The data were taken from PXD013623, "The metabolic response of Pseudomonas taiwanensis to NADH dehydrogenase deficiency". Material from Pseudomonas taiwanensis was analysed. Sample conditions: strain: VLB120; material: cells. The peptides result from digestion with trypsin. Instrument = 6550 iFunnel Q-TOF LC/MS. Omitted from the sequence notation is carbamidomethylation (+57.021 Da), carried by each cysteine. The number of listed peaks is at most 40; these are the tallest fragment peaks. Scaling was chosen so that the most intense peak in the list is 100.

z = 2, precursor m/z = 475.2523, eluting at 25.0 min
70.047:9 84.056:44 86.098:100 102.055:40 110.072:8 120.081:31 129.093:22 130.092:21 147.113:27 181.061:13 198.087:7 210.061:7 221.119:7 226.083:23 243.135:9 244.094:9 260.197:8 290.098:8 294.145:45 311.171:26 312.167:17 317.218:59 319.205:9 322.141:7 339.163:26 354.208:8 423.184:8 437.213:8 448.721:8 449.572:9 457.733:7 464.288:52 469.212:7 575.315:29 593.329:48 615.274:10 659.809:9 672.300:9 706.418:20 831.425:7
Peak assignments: 147.113 is y1, 260.197 is y2, 317.218 is y3, 464.288 is y4, 593.329 is y5, 706.418 is y6, 244.094 is b2, 575.315 is y5-H2O, 226.083 is b2-H2O, 339.163 is b3-H2O, 615.274 is b5-H2O, 672.300 is b6-H2O, 102.055 is a1, 243.135 is internal IE, 86.098 is imm L/I, 120.081 is imm F
Putative peptide: ENIEFGLK
Estimated confidence: 99%
Close rivals: none in contention
PTMs: none
Elemental formula: C43H68N10O14
Monoisotopic mass: 948.4916 Da
Matched intensity: 61%
Bonds covered: 6 of 7
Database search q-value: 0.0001
From protein: Sn-glycerol-3-phosphate ABC transporter ATP-binding protein UgpC (ugpC, A0ABR6V4S7)
Species: Pseudomonas taiwanensis
Observed mass: 948.490 Da
Order not shown by the fragments: E1-N2